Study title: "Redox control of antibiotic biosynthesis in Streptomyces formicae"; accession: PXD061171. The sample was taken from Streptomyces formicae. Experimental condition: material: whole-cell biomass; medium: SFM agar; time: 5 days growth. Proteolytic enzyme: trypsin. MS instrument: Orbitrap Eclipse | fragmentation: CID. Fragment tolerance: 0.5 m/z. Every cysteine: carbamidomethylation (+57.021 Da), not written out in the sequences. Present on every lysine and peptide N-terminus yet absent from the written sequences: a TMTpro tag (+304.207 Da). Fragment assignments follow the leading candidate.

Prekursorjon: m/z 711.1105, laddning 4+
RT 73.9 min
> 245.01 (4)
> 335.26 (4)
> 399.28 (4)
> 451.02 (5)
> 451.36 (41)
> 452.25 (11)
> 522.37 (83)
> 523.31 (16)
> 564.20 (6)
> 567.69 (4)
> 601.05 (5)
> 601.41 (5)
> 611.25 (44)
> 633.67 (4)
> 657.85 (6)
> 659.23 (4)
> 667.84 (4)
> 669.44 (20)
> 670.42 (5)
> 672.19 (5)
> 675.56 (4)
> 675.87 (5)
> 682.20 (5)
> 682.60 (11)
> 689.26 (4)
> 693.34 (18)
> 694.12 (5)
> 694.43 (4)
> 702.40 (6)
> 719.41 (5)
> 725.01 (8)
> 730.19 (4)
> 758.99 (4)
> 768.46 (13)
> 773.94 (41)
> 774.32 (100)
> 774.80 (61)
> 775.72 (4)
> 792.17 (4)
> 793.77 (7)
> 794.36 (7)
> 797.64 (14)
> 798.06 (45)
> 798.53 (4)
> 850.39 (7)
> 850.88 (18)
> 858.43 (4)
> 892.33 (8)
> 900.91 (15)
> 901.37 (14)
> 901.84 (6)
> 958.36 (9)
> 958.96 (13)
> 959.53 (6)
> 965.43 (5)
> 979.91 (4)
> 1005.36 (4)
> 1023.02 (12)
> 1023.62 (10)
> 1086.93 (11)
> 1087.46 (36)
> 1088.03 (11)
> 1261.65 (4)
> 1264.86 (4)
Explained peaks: {"451.36": "y1", "522.37": "y2", "669.44": "y3", "335.26": "y3^2", "399.28": "y4^2", "794.36": "b4", "850.88": "b12^2", "900.91": "b13^2", "958.36": "b14^2", "1023.02": "b15^2", "1087.46": "b16^2", "797.64": "y4 or y11-H2O^2", "452.25": "y1 isotope", "523.31": "y2 isotope", "670.42": "y3 isotope"}
Suggested sequence: ECEAHGIELDQLTDEQFAK - 0.99
PTMs: only the fixed ones
Formula: C110[13C]14H195N27[15N]4O42S
Monoisotopic mass: 2840.4148 Da
Intensity explained: 34%
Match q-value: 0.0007
From protein: Argininosuccinate lyase (argH, A0A291Q4E4)
Residues: 403-421
Observed mass: 2840.413 Da
Stretches of unproven order: E1-A4, H5-L12